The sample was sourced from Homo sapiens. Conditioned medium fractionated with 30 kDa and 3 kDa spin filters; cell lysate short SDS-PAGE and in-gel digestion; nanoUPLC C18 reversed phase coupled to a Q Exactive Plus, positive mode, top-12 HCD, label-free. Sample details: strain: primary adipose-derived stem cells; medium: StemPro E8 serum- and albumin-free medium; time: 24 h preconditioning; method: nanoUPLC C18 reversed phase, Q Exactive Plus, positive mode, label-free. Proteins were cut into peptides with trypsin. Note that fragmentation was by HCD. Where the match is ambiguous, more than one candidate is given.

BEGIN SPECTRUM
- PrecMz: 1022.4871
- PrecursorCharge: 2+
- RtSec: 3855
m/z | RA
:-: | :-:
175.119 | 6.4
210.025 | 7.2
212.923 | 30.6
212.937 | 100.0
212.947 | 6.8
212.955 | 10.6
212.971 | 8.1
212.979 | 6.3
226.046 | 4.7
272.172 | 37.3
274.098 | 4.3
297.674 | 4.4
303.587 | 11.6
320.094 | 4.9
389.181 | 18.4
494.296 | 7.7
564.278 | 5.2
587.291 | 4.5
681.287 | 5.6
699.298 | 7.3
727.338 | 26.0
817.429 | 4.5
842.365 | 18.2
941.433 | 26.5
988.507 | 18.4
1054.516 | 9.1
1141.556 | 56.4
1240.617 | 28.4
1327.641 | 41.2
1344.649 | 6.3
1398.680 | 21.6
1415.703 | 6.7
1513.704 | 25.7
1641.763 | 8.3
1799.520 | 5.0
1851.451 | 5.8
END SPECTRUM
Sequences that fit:
  VSNTQDASVSIVDYYEPR isolated at M+1 (0.90)
Calculated monoisotopic mass: 2041.9593 Da; Matched intensity: 53%; Protein match: CD109 antigen (CD109, Q6YHK3); Protein positions: 1371-1388; Protein's organism: Homo sapiens; Measured neutral mass: 2042.960 Da (M+1 peak); Order taken from the database: V1-T4, Y15-E16
Interpreted peaks: 175.119 is y1+, 272.172 is y2+, 564.278 is y4+, 699.298 is b7-NH3+, 727.338 is y5+, 842.365 is y6+, 941.433 is y7+, 1054.516 is y8+, 1141.556 is y9+, 1240.617 is y10+, 1327.641 is y11+, 1398.680 is y12+, 1513.704 is y13+, 1641.763 is y14+